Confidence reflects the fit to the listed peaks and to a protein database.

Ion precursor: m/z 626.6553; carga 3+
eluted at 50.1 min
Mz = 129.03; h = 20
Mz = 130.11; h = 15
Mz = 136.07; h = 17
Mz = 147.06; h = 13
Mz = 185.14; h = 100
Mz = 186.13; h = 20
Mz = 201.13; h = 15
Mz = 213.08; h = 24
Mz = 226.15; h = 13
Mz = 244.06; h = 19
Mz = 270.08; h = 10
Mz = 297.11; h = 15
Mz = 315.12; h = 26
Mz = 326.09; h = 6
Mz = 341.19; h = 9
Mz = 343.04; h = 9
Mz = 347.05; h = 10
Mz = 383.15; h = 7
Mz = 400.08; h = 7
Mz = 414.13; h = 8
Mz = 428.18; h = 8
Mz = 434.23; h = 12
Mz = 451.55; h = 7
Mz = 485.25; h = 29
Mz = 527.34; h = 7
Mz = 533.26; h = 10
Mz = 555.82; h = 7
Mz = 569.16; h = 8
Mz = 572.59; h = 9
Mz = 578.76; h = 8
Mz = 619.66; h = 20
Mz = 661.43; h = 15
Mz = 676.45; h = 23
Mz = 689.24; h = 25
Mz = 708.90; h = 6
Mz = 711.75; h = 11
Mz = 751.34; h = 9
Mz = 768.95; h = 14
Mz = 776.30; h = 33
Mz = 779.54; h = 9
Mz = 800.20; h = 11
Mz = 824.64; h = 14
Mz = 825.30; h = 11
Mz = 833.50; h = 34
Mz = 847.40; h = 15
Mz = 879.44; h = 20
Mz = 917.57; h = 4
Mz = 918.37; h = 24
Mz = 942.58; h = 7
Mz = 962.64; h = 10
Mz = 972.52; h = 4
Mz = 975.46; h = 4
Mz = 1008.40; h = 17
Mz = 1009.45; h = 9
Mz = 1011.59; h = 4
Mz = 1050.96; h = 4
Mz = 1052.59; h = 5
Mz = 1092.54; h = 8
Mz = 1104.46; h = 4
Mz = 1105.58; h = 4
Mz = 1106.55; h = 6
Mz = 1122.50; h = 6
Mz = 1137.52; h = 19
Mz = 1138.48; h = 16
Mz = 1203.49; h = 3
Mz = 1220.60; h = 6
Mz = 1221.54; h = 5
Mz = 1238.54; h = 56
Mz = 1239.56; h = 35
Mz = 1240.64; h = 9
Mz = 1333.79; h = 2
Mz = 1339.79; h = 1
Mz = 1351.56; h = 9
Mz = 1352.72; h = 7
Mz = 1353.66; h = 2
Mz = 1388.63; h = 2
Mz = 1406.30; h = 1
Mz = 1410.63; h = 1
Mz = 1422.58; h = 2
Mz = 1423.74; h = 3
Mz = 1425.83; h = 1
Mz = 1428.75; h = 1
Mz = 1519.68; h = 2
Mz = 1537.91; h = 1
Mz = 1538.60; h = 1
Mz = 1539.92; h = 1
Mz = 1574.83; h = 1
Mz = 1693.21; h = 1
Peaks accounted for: y1 147.06, y3 347.05, y4 434.23, y5 533.26, y6 661.43, y7 776.30, y8 879.44, y9 1008.40, y10 1137.52, y10++ 569.16, y11 1238.54, y11++ 619.66, y12 1351.56, y12++ 676.45, y13 1422.58, y13++ 711.75, y14++ 768.95, y15++ 833.50, b2 213.08, b5 527.34, y1-H2O 129.03, y11-H2O 1220.60, a2 185.14, a4 428.18, y9 iso1 1009.45, y10 iso1 1138.48, y11 iso1 1239.56, y12 iso1 1352.72
Potential peptides:
1. IVENAITEECDKVSSIK [almost certain]
Mods: none; Calculated mass: 1876.9452 Da; Mass error: -0.6 ppm; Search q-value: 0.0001; From protein: dehydrogenase/reductase (SDR family) member 7 L homeolog isoform X1 (dhrs7.L, A0A1L8FA95); Species: Xenopus laevis; Neutral mass: 1876.944 Da

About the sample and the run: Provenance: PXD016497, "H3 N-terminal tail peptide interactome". Species of origin: Xenopus laevis. The study asks why the histone variant H3.3, and in particular its serine 31, is required for Xenopus gastrulation. Biotinylated H3.3 N-terminal tail peptides (wild type, S31A, phospho-mimic S31D) were used as baits in pull-downs from interphase or mitotic Xenopus egg extracts to identify proteins attracted or repelled by the S31 change. Sample details: material: egg extract; extract: biotinylated H3.3 N-terminal tail peptide pull-down, streptavidin beads. Peptides were produced with trypsin as the protease. Which instrument and fragmentation? Orbitrap Fusion and HCD. Low-resolution MS/MS; allow 0.5 m/z on fragment masses.